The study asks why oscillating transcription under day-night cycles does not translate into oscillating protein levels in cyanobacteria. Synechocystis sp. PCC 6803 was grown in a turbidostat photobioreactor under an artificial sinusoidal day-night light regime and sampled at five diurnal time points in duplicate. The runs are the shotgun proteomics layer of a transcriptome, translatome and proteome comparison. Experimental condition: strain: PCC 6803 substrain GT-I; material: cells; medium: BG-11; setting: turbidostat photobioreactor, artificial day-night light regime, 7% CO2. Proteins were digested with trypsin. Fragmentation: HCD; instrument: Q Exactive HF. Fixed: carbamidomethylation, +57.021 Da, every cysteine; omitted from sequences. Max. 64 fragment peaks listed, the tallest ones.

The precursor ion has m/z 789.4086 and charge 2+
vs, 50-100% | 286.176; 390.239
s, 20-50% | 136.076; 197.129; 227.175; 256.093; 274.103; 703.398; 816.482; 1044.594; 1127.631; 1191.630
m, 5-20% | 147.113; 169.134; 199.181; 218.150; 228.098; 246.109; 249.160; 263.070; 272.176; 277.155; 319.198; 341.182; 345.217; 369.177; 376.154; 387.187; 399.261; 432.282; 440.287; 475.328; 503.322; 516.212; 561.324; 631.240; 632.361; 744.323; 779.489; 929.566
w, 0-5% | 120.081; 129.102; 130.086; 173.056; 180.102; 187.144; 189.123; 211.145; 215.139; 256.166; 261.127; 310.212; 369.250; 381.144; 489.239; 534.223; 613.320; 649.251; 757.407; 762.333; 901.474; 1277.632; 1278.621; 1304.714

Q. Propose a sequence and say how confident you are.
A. DGTIM(ox)DLLAAEITAK (0.99)

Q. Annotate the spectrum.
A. 129.102 = y1-H2O | 130.086 = y1-NH3 | 147.113 = y1 | 173.056 = b2 | 187.144 = int(TI-CO) | 197.129 = int(TI-H2O) | 199.181 = int(LL-CO) | 215.139 = int(TI) | 218.150 = y2 | 227.175 = int(LL) | 246.109 = a3 | 256.093 = b3-H2O | 256.166 = int(LAA) | 261.127 = int(IM(ox)) | 263.070 = int(M(ox)D) | 274.103 = b3 | 286.176 = int(ITA) | 319.198 = y3 | 369.177 = b4-H2O | 369.250 = int(LLAA) | 376.154 = int(IM(ox)D) | 387.187 = b4 | 432.282 = y4 | 489.239 = int(IM(ox)DL) | 516.212 = b5-H2O | 534.223 = b5 | 561.324 = y5 | 631.240 = b6-H2O | 632.361 = y6 | 649.251 = b6 | 703.398 = y7 | 744.323 = b7-H2O | 757.407 = prec-CH4SO++ | 762.333 = b7 | 816.482 = y8 | 929.566 = y9 | 1044.594 = y10 | 1127.631 = y11-CH4SO | 1191.630 = y11 | 1304.714 = y12

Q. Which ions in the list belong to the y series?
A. y1, y2, y3, y4, y5, y6, y7, y8, y9, y10, y11 and y12.

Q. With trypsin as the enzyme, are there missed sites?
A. There are none.

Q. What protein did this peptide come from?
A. Phosphoglucomutase (pgm, P74643), residues 433 to 447.

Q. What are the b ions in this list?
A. b2, b3, b4, b5, b6 and b7.